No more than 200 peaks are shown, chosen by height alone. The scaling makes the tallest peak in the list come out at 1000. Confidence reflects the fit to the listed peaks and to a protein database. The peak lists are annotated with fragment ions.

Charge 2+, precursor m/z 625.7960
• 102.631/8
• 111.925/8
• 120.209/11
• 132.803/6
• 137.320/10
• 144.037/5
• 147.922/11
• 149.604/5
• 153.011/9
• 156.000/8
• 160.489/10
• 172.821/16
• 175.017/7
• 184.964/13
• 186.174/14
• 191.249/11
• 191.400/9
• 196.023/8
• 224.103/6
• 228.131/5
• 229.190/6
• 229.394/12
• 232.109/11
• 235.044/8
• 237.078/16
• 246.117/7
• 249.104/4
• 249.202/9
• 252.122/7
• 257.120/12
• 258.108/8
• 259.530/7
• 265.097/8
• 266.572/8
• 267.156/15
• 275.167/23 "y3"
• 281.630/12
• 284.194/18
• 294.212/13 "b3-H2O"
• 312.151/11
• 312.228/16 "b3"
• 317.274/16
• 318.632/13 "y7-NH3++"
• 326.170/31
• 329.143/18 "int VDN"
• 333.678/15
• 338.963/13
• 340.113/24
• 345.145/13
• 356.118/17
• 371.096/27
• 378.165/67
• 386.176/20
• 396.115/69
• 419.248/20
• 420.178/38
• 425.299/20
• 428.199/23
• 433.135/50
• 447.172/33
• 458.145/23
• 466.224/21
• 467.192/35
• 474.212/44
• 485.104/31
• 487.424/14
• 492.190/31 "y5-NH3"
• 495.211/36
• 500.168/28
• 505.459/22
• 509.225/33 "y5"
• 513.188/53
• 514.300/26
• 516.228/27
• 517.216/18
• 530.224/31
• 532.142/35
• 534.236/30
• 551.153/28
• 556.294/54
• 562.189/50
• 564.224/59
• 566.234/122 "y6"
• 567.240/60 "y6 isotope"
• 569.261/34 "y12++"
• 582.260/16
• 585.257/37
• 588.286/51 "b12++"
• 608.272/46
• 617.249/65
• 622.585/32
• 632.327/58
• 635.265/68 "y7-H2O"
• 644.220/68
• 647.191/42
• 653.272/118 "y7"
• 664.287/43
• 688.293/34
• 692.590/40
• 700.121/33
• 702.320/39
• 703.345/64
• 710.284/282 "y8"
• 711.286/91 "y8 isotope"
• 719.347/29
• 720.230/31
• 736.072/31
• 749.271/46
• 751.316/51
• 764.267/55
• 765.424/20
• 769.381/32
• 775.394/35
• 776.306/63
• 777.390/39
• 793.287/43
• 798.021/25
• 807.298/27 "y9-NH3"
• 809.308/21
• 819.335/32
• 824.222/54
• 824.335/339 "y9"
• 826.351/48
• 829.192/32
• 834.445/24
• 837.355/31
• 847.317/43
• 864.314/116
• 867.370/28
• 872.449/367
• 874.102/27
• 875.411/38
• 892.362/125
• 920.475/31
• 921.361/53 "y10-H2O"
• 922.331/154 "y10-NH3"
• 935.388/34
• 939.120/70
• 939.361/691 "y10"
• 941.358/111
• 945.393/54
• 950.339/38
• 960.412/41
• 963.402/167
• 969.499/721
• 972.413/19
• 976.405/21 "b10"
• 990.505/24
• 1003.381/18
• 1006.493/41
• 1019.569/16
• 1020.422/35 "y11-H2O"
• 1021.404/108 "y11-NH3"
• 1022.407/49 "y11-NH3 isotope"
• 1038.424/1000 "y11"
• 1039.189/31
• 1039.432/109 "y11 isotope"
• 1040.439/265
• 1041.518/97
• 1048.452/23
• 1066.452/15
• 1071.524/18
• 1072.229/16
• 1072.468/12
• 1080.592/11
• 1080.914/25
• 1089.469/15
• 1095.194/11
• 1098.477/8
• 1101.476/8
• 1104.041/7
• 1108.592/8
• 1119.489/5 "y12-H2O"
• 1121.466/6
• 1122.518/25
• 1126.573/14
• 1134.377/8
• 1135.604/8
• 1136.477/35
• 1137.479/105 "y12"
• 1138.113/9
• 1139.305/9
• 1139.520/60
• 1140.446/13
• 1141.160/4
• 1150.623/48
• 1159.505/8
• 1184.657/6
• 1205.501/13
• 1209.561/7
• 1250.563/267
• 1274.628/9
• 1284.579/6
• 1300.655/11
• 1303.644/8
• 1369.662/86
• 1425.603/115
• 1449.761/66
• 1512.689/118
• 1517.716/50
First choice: LVVDNGSGMCKAG
Confidence in the match: firm, 99%
Formula: C50H87N15O18S2; Calculated mass: 1249.5795 Da; Precursor error: -1.6 ppm; Intensity explained: 36%; Backbone bonds with an ion: 10 of 12; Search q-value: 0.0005; Neutral mass: 1249.577 Da

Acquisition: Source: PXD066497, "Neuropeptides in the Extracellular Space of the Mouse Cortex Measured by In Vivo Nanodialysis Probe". The biological source of the sample is Mus musculus. Protease digestion: not performed. Data were collected on timsTOF Pro.